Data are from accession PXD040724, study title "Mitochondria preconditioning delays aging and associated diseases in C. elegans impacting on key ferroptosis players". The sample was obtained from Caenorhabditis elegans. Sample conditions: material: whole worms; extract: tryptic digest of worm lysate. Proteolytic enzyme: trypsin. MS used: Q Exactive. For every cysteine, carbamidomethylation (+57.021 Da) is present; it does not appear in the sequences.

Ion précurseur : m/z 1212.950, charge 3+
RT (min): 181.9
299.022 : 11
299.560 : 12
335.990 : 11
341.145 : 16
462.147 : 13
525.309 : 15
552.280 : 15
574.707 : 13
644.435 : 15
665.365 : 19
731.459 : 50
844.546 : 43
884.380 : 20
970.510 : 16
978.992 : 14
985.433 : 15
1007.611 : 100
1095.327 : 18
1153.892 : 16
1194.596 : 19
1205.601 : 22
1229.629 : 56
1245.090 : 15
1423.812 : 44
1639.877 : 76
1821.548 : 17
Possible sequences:
#1 LGGLGGNLGTFGANPQDSNQVDTSETVYISSLALLK, low, 60%
Fragment matches:
341.145	internal-PQD
552.280	b7-NH3
644.435	y6
665.365	b8-NH3
731.459	y7
844.546	y8
970.510	b11-NH3
1007.611	y9
1229.629	b14
1423.812	y13
1639.877	y15